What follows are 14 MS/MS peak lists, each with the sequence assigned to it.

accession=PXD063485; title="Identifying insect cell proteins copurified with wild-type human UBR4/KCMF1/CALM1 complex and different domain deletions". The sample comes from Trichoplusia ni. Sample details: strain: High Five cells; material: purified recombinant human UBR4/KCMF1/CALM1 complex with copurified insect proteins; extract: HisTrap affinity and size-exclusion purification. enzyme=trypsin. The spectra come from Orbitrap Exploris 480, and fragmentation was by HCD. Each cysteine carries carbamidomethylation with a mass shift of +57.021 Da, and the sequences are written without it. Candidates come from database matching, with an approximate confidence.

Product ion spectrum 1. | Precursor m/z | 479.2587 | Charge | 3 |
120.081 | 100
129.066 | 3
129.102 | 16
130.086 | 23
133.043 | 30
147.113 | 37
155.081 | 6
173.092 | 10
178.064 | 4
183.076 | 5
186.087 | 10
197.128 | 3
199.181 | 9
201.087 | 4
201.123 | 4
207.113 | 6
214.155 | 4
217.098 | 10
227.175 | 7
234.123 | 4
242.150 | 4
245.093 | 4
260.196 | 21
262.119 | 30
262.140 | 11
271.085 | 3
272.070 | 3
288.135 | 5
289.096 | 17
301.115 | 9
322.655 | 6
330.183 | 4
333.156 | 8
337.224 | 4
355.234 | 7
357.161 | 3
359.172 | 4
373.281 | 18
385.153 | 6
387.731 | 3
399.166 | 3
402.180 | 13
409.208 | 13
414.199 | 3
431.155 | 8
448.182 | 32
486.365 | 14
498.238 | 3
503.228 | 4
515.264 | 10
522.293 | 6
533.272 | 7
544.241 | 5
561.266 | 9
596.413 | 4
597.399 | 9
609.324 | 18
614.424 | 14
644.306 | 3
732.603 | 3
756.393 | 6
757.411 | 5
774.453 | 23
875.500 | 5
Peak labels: 120.081 (immonium F), 129.102 (y1-H2O), 130.086 (y1-NH3), 133.043 (immonium C(cam)), 147.113 (y1), 186.087 (internal-NA), 199.181 (internal-IL-CO), 214.155 (internal-QI-CO), 227.175 (internal-IL), 234.123 (a2), 242.150 (internal-QI), 245.093 (b2-NH3), 260.196 (y2), 262.119 (b2), 289.096 (internal-CQ), 301.115 (internal-NAD), 333.156 (b3), 355.234 (internal-QIL), 373.281 (y3), 387.731 (y6++), 402.180 (internal-CQI), 414.199 (internal-NADI), 431.155 (b4-NH3), 448.182 (b4), 486.365 (y4), 503.228 (internal-ITCQ), 515.264 (internal-CQIL), 533.272 (a5), 544.241 (b5-NH3), 561.266 (b5), 597.399 (y5-NH3), 614.424 (y5), 644.306 (b6-H2O), 774.453 (y6), 875.500 (y7)
Potential peptides:
1) FNADITCQILLK: 0.99
Calculated monoisotopic mass: 1434.7541 Da | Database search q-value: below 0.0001 | Measured neutral mass: 1434.754 Da

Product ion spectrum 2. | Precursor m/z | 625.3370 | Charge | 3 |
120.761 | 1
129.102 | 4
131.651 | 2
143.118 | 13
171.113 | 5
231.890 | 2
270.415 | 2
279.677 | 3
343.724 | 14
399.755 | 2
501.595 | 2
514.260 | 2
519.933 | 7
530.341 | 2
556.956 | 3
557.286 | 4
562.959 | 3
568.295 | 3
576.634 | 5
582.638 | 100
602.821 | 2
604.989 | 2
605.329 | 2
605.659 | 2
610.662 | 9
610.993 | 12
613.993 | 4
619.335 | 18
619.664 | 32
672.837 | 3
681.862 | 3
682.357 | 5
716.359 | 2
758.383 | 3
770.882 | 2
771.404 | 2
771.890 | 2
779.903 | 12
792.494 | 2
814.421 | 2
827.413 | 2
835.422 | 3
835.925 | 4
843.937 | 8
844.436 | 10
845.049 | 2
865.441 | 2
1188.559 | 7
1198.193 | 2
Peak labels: 129.102 (y1-H2O), 143.118 (a2), 171.113 (b2), 343.724 (y6++), 530.341 (y5), 602.821 (y12++), 619.335 (parent-H2O+++), 619.664 (parent-NH3+++), 672.837 (b14++), 681.862 (y14++), 682.357 (y14++ isotope), 770.882 (b16-NH3++), 771.404 (b8), 779.903 (y16-NH3++), 827.413 (b17-NH3++), 835.925 (b17++), 843.937 (y17-NH3++), 844.436 (y17-NH3++ isotope), 1188.559 (b13)
Potential peptides:
1) AVQGRGTTGGSTDRGRLGK: 0.90
Calculated monoisotopic mass: 1872.9878 Da | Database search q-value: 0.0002 | Measured neutral mass: 1872.989 Da

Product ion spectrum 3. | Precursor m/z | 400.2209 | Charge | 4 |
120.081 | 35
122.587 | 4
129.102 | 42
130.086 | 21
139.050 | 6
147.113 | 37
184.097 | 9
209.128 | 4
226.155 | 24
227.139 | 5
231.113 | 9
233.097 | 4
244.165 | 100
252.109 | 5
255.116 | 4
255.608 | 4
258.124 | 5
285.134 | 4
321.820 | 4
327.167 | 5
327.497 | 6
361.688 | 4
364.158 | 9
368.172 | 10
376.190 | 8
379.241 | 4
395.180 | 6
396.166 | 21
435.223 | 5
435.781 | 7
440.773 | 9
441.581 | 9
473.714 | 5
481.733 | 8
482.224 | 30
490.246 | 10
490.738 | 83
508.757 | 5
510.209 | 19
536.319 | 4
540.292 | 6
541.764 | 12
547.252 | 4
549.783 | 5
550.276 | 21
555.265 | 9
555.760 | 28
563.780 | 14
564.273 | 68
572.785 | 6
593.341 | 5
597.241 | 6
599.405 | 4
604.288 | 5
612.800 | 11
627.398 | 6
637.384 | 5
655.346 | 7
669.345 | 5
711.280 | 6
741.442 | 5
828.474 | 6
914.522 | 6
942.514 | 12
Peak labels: 120.081 (immonium F), 122.587 (y2++), 129.102 (y1-H2O), 130.086 (y1-NH3), 147.113 (y1), 226.155 (y2-H2O), 227.139 (y2-NH3), 244.165 (y2), 252.109 (internal-HN), 255.116 (b4-H2O++), 255.608 (b4-NH3++), 258.124 (b2-H2O), 285.134 (internal-FH), 379.241 (y6++), 395.180 (b3-H2O), 396.166 (b3-NH3), 435.781 (y7++), 441.581 (y11+++), 490.246 (b8-H2O++), 490.738 (b8-NH3++), 510.209 (b4-NH3), 536.319 (y9++), 563.780 (b9-H2O++), 564.273 (b9-NH3++), 572.785 (b9++), 593.341 (y10++), 597.241 (b5-NH3), 612.800 (b10-NH3++), 669.345 (b11-NH3++), 711.280 (b6-NH3)
Potential peptides:
1) QFHNSNIRFPLPK: 0.99
Calculated monoisotopic mass: 1596.8525 Da | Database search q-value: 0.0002 | Measured neutral mass: 1596.854 Da

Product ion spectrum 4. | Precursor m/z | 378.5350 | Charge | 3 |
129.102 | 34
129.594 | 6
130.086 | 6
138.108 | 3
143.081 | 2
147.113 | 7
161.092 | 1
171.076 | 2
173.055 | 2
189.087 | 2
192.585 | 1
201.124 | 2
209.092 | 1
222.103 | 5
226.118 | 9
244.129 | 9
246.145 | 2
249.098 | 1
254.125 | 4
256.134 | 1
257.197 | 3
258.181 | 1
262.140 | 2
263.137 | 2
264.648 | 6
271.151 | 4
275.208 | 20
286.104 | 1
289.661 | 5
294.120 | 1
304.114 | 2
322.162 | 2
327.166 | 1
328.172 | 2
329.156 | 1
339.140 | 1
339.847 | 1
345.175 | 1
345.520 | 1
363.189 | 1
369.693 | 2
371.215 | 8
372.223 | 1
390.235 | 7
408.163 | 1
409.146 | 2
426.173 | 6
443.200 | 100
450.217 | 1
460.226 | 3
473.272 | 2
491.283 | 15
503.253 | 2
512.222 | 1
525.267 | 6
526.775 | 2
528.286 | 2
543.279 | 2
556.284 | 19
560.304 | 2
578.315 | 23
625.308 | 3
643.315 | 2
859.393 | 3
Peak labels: 129.102 (y1-H2O), 129.594 (y2-NH3++), 130.086 (y1-NH3), 138.108 (y2++), 147.113 (y1), 161.092 (internal-ST-CO), 171.076 (internal-ST-H2O), 173.055 (internal-GD), 189.087 (internal-ST), 201.124 (internal-IS), 222.103 (b4++), 244.129 (internal-DK), 246.145 (y4++), 254.125 (b2-NH3), 257.197 (y2-H2O), 258.181 (y2-NH3), 271.151 (b2), 275.208 (y2), 286.104 (internal-STD-H2O), 289.661 (y5++), 304.114 (internal-STD), 322.162 (b6++), 327.166 (internal-TDK-H2O), 328.172 (b3), 329.156 (internal-RGD), 345.175 (internal-TDK), 372.223 (y3-H2O), 390.235 (y3), 426.173 (b4-NH3), 443.200 (b4), 473.272 (y4-H2O), 491.283 (y4), 528.286 (a5), 556.284 (b5), 560.304 (y5-H2O), 578.315 (y5), 625.308 (b6-H2O), 643.315 (b6), 859.393 (b8)
Potential peptides:
1) NRGDISTDKK: 0.99
Calculated monoisotopic mass: 1132.5836 Da | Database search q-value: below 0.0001 | Measured neutral mass: 1132.583 Da

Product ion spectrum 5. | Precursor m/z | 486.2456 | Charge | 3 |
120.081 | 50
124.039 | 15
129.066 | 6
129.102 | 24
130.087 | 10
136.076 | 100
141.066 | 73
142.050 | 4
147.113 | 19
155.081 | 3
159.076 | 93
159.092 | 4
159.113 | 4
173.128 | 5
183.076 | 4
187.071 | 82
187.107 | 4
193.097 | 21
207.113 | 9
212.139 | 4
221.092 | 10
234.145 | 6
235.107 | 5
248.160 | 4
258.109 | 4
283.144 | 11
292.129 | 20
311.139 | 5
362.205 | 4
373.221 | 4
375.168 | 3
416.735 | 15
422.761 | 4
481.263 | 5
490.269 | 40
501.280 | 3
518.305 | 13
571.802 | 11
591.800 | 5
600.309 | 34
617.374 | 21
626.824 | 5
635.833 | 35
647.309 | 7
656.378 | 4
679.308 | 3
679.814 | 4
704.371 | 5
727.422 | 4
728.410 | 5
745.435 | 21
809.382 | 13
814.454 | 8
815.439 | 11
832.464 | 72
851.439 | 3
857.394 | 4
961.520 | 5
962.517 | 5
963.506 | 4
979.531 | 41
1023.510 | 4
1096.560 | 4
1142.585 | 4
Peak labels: 120.081 (immonium F), 129.066 (internal-AG), 129.102 (y1-H2O), 130.087 (y1-NH3), 136.076 (immonium Y), 147.113 (y1), 159.076 (a2), 187.071 (b2), 193.097 (internal-GY-CO), 207.113 (internal-FS-CO), 221.092 (internal-GY), 235.107 (internal-FS), 248.160 (y2), 258.109 (b3), 283.144 (internal-YF-CO), 292.129 (internal-AGY), 311.139 (internal-YF), 362.205 (y3), 373.221 (y6++), 416.735 (y7++), 481.263 (y8-H2O++), 490.269 (y8++), 501.280 (y4-NH3), 518.305 (y4), 571.802 (y9++), 591.800 (y10-NH3++), 600.309 (y10++), 617.374 (y5), 626.824 (y11-H2O++), 635.833 (y11++), 727.422 (y6-H2O), 728.410 (y6-NH3), 745.435 (y6), 814.454 (y7-H2O), 815.439 (y7-NH3), 832.464 (y7), 961.520 (y8-H2O), 962.517 (y8-H2O isotope), 979.531 (y8), 1142.585 (y9)
Potential peptides:
1) GEAGYFSQVRNTK: 0.99
Calculated monoisotopic mass: 1455.7106 Da | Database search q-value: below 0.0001 | Measured neutral mass: 1455.715 Da

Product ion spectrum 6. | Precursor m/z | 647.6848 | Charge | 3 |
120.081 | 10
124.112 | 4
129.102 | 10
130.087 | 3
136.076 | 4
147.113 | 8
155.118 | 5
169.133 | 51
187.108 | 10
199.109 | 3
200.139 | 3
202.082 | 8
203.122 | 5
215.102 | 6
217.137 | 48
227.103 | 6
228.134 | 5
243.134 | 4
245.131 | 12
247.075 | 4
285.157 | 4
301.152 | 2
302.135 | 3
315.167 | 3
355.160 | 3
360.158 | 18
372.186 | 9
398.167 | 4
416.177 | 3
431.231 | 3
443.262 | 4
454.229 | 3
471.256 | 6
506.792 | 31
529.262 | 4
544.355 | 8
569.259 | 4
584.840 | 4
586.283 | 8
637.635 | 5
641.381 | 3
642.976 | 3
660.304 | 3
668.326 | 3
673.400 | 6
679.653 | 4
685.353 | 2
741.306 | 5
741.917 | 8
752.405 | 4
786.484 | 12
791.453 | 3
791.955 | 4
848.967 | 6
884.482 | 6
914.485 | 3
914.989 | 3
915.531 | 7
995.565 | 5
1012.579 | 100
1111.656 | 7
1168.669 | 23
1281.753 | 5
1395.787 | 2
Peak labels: 129.102 (y1-H2O), 130.087 (y1-NH3), 147.113 (y1), 187.108 (internal-VS), 199.109 (internal-PE-CO), 200.139 (y3-NH3++), 202.082 (internal-SN), 215.102 (internal-DV), 217.137 (a2), 227.103 (internal-PE), 228.134 (internal-NL), 243.134 (internal-EI), 245.131 (b2), 247.075 (internal-MD), 285.157 (internal-NLG), 301.152 (internal-VSN), 302.135 (internal-DVS), 315.167 (internal-SNL), 360.158 (b3), 372.186 (internal-SNLG), 416.177 (internal-DVSN), 506.792 (y8++), 544.355 (y4), 584.840 (y10++), 641.381 (y11++), 660.304 (b6), 673.400 (y5), 741.917 (y13++), 786.484 (y6), 791.453 (y14++), 791.955 (y14++ isotope), 848.967 (y15++), 914.485 (y16++), 914.989 (y16++ isotope), 915.531 (y7), 1012.579 (y8), 1111.656 (y9), 1168.669 (y10), 1281.753 (y11), 1395.787 (y12)
Potential peptides:
1) LMDVSNLGVPEIEQRLK: 0.99
Calculated monoisotopic mass: 1940.0401 Da | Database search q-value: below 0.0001 | Measured neutral mass: 1940.033 Da

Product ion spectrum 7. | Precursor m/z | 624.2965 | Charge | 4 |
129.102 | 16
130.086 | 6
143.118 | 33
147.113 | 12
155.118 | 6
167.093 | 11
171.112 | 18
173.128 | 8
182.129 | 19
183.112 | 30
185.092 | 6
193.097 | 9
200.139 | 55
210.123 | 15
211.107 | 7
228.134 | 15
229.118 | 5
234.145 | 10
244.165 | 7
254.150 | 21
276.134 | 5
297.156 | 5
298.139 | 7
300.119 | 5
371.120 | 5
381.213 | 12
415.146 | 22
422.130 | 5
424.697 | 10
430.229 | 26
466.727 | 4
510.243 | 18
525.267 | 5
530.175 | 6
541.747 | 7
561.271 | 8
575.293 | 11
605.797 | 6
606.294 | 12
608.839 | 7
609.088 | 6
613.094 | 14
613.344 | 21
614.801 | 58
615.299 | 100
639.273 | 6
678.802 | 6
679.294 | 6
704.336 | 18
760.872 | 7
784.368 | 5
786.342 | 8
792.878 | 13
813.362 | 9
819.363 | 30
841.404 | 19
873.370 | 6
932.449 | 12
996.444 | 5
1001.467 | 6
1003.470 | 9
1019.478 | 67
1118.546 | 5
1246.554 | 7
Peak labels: 129.102 (y1-H2O), 130.086 (y1-NH3), 143.118 (a2), 147.113 (y1), 167.093 (y3++), 171.112 (b2), 300.119 (internal-DPS), 381.213 (b4-H2O), 415.146 (internal-DPSD), 430.229 (y4), 561.271 (y15+++), 678.802 (y12-H2O++), 679.294 (y12-NH3++), 792.878 (y14++), 813.362 (b8), 841.404 (y15++), 1003.470 (y9), 1246.554 (y11)
Potential peptides:
1) AVIDPSDDPPLQNESNDEKPGEK: 0.90
Calculated monoisotopic mass: 2493.1507 Da | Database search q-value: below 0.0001 | Measured neutral mass: 2493.157 Da

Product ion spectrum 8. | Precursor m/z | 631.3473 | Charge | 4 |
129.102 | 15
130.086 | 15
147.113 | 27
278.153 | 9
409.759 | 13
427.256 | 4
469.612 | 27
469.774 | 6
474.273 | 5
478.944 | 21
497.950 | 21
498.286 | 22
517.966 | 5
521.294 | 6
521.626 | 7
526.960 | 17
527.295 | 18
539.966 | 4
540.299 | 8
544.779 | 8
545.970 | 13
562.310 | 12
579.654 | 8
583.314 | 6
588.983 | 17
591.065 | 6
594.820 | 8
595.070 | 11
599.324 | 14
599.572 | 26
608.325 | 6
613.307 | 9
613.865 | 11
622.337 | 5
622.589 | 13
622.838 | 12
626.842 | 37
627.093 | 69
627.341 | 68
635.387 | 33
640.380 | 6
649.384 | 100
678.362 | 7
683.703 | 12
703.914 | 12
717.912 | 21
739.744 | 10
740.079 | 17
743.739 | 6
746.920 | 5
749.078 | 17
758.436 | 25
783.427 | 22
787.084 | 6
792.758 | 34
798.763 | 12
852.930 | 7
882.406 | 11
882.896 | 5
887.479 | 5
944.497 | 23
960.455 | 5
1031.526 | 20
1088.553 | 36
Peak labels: 129.102 (y1-H2O), 130.086 (y1-NH3), 147.113 (y1), 278.153 (y2), 409.759 (b7++), 469.774 (b8-NH3++), 474.273 (y4), 478.944 (b13+++), 497.950 (b14+++), 498.286 (b14+++ isotope), 526.960 (b15+++), 527.295 (b15+++ isotope), 544.779 (y11++), 545.970 (b16+++), 588.983 (b17+++), 613.307 (y12++), 613.865 (b11++), 626.842 (parent-H2O++++), 627.093 (parent-NH3++++), 627.341 (parent-NH3++++ isotope), 640.380 (b12-H2O++), 649.384 (b12++), 683.703 (b20+++), 717.912 (b13++), 749.078 (b22+++), 758.436 (y7), 792.758 (b23+++), 852.930 (y17++), 887.479 (y8), 944.497 (y9), 1031.526 (y10), 1088.553 (y11)
Potential peptides:
1) LRAHLARHVATAHGSGEGARPVMK: 0.90
Calculated monoisotopic mass: 2521.3561 Da | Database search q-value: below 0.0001 | Measured neutral mass: 2521.360 Da

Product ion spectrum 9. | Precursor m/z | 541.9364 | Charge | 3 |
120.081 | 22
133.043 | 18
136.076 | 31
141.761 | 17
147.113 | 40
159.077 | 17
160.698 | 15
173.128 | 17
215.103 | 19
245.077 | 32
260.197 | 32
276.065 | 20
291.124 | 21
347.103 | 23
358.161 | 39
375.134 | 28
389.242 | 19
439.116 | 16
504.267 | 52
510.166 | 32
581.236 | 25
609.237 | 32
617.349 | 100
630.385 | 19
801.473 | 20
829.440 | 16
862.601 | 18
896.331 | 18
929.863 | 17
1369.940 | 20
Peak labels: 133.043 (immonium C(cam)), 136.076 (immonium Y), 147.113 (y1), 215.103 (internal-DV), 245.077 (internal-DE), 260.197 (y2), 276.065 (internal-CD), 347.103 (internal-ACD), 358.161 (internal-IDE), 375.134 (internal-CDV), 389.242 (y3), 504.267 (y4), 510.166 (b4), 581.236 (a5), 609.237 (b5), 617.349 (y5), 801.473 (y7)
Potential peptides:
1) YACDVVDALIDEIK: 0.99
Calculated monoisotopic mass: 1622.7862 Da | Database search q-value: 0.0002 | Measured neutral mass: 1622.787 Da

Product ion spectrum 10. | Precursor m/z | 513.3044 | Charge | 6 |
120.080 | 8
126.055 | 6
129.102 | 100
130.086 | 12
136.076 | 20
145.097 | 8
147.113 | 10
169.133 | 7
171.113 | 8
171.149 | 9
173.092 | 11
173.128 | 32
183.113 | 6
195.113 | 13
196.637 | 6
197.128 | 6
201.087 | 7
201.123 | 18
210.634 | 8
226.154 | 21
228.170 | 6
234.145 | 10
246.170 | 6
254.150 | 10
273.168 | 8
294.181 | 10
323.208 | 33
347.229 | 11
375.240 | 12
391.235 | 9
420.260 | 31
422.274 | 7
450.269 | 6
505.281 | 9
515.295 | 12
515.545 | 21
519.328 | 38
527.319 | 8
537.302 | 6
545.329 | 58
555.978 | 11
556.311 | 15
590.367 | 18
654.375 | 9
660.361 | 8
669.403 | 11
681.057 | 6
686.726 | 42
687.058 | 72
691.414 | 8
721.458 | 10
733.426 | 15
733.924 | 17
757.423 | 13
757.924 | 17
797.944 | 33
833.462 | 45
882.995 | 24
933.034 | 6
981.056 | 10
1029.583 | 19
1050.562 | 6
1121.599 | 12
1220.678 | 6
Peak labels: 129.102 (y1-H2O), 130.086 (y1-NH3), 145.097 (internal-AT-CO), 147.113 (y1), 169.133 (internal-PV-CO), 171.113 (internal-VA), 173.092 (internal-AT), 173.128 (internal-TV-CO), 183.113 (internal-TV-H2O), 195.113 (internal-PP), 197.128 (internal-PV), 201.087 (internal-AE), 201.123 (internal-TV), 210.634 (b4++), 226.154 (b2), 228.170 (internal-VK), 234.145 (y2), 273.168 (y5++), 294.181 (internal-PPV), 323.208 (b3), 347.229 (y3), 391.235 (internal-PPPV), 420.260 (b4), 422.274 (internal-VKPP), 519.328 (b5), 527.319 (y5-H2O), 537.302 (internal-PPKVD), 545.329 (y5), 555.978 (y15+++), 556.311 (y15+++ isotope), 590.367 (b6), 654.375 (y18+++), 660.361 (y6), 686.726 (y19+++), 687.058 (y19+++ isotope), 691.414 (b7), 733.426 (y13++), 733.924 (y13++ isotope), 797.944 (y14++), 833.462 (y15++), 882.995 (y16++), 981.056 (y18++), 1029.583 (y19++)
Potential peptides:
1) KPPPVATVVKPPVVAEEVRPPKVDPTLSK: 0.99
Calculated monoisotopic mass: 3073.7903 Da | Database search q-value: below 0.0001 | Measured neutral mass: 3073.783 Da

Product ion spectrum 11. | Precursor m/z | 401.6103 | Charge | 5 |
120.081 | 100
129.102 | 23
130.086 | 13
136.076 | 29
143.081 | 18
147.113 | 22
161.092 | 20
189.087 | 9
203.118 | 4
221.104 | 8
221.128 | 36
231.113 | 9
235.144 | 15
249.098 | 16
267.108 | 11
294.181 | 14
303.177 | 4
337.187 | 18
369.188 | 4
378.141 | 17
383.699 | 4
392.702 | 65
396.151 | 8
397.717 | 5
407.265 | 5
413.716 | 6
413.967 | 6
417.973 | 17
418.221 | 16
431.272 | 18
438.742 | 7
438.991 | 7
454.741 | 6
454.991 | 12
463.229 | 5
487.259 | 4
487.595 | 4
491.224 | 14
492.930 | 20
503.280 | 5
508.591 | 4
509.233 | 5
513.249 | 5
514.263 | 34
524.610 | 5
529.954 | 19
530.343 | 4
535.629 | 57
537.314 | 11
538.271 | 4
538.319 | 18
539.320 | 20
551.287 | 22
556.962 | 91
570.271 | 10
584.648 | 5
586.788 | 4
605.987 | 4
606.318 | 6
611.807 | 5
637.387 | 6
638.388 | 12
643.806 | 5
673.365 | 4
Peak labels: 120.081 (immonium F), 129.102 (y1-H2O), 130.086 (y1-NH3), 147.113 (y1), 161.092 (a2), 189.087 (b2), 369.188 (internal-PRD), 431.272 (y3), 524.610 (y12+++), 530.343 (y4), 556.962 (y13+++), 605.987 (y14+++), 606.318 (y14+++ isotope)
Potential peptides:
1) STFPRDM[Oxidation]QRPQNVQRK: 0.90
Calculated monoisotopic mass: 2003.0119 Da | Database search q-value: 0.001 | Measured neutral mass: 2003.015 Da

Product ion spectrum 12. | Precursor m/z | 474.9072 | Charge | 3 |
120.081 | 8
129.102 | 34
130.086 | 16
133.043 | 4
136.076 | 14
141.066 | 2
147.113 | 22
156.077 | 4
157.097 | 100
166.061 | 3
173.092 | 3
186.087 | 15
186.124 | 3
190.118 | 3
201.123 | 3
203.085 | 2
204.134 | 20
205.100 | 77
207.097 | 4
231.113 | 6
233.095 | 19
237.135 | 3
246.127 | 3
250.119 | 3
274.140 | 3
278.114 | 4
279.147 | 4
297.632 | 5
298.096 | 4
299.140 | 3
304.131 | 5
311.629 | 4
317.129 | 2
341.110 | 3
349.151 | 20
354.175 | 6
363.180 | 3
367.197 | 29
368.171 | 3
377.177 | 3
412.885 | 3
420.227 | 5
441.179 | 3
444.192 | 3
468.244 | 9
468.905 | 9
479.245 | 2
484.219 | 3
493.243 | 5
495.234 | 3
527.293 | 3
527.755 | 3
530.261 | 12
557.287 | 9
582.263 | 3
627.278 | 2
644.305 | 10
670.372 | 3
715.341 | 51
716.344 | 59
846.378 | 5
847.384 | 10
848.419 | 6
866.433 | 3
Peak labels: 129.102 (y1-H2O), 130.086 (y1-NH3), 133.043 (immonium C(cam)), 147.113 (y1), 279.147 (y4++), 311.629 (b5-H2O++), 367.197 (y8+++), 368.171 (b6-H2O++), 377.177 (b6++), 412.885 (y9+++), 420.227 (y3), 468.905 (parent-H2O+++), 493.243 (b8-H2O++), 557.287 (y4), 582.263 (b9++), 670.372 (y5), 848.419 (b7-H2O), 866.433 (b7)
Potential peptides:
1) EGHRCLLHCLK: 0.90
Calculated monoisotopic mass: 1421.7020 Da | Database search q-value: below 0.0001 | Measured neutral mass: 1421.700 Da

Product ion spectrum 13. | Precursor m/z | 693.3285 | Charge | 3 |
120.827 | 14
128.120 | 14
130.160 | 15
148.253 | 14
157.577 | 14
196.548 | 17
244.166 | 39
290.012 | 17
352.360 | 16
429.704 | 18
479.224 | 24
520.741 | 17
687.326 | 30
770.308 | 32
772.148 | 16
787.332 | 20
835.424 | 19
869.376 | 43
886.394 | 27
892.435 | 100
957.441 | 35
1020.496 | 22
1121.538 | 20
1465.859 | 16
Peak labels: 244.166 (y2), 479.224 (b10++), 520.741 (b11-H2O++), 687.326 (parent-H2O+++), 770.308 (b8-NH3), 787.332 (b8), 835.424 (y8), 869.376 (b9-NH3), 886.394 (b9), 892.435 (y9), 957.441 (b10), 1020.496 (y10), 1121.538 (y11)
Potential peptides:
1) QDGSRGEGVATQGTNTSTSPK: 0.90
Calculated monoisotopic mass: 2076.9672 Da | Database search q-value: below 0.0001 | Measured neutral mass: 2076.964 Da

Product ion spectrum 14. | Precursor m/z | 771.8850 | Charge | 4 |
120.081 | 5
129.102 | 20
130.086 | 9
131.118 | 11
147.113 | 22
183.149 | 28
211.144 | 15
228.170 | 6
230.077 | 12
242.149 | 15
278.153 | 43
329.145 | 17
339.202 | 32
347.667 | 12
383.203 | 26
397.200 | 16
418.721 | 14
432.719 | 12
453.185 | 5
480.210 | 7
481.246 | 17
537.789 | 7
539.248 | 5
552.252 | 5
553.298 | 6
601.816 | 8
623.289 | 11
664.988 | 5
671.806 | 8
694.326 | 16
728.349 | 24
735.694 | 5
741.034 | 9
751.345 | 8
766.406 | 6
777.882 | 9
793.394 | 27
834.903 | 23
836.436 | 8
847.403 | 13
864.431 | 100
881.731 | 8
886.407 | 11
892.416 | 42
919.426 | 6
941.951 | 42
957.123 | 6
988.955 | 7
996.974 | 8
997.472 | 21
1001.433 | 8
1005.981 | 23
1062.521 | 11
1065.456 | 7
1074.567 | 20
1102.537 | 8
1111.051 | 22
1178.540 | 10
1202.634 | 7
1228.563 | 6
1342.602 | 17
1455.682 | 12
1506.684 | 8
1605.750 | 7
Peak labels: 129.102 (y1-H2O), 130.086 (y1-NH3), 147.113 (y1), 183.149 (internal-PL-CO), 211.144 (internal-PL), 230.077 (internal-DN), 242.149 (b2), 278.153 (y2), 329.145 (internal-VDN), 339.202 (internal-PLQ), 347.667 (b6++), 397.200 (b7++), 432.719 (b8++), 453.185 (internal-SNHN), 480.210 (y4), 481.246 (b9++), 537.789 (b10++), 553.298 (internal-PLQVD), 601.816 (b11++), 671.806 (y11++), 694.326 (b6), 728.349 (y12++), 741.034 (y19+++), 777.882 (y13++), 793.394 (b7), 834.903 (y14++), 836.436 (a8), 847.403 (b8-NH3), 864.431 (b8), 886.407 (y7), 892.416 (y15++), 941.951 (y16++), 996.974 (y17-H2O++), 997.472 (y17-NH3++), 1001.433 (y8), 1005.981 (y17++), 1062.521 (y18++), 1074.567 (b10), 1102.537 (y19-NH3++), 1111.051 (y19++), 1202.634 (b11), 1228.563 (y10), 1342.602 (y11), 1455.682 (y12)
Potential peptides:
1) LQSNHNVAPLQVDNVINNIDRSYSDMK: 0.99
Calculated monoisotopic mass: 3083.5094 Da | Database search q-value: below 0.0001 | Measured neutral mass: 3083.511 Da